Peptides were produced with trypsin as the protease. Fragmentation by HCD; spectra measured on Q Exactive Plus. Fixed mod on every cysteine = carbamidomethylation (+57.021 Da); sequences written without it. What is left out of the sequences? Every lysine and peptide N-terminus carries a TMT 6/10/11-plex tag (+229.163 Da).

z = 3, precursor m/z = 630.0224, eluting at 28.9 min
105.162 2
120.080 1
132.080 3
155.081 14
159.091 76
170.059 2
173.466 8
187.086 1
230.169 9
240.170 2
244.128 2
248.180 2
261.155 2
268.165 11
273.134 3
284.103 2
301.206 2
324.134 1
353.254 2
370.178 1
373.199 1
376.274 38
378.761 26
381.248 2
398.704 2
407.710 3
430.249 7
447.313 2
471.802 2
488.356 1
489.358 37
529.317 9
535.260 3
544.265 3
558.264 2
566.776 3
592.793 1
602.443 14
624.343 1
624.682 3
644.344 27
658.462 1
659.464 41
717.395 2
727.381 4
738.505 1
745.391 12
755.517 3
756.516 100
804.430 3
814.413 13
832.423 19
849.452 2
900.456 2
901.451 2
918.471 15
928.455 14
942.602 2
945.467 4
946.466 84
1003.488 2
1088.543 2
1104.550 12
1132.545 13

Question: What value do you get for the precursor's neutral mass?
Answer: Applying (m/z − 1.00728) × 3 yields 1887.045 Da.

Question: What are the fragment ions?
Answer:
| m/z | ion |
|---|---|
| 376.274 | y1 +K |
| 489.358 | y2 +L |
| 602.443 | y3 +L |
| 659.464 | y4 +G |
| 756.516 | y5 +P |
| 378.761 | y5^2 |
| 942.602 | y6 +W |
| 471.802 | y6^2 |
| 301.206 | b1 +A |
| 430.249 | b2 +E |
| 529.317 | b3 +V |
| 644.344 | b4 +D |
| 745.391 | b5 +T |
| 832.423 | b6 +S |
| 946.466 | b7 +N |
| 1132.545 | b8 +W |
| 727.381 | b5-H2O |
| 814.413 | b6-H2O |
| 928.455 | b7-H2O |
| 717.395 | a5 |
| 804.430 | a6 |
| 918.471 | a7 |
| 1104.550 | a8 |
| 624.343 | precursor-NH3^3 |
| 155.081 | int PG |
| 268.165 | int PGL |
| 381.248 | int PGLL |
| 159.091 | imm W |
| 230.169 | whole tag |
| 624.682 | precursor-NH3^3 M+1 |

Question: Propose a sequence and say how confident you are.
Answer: {"AEVDTSNWPGLLK": "confident"}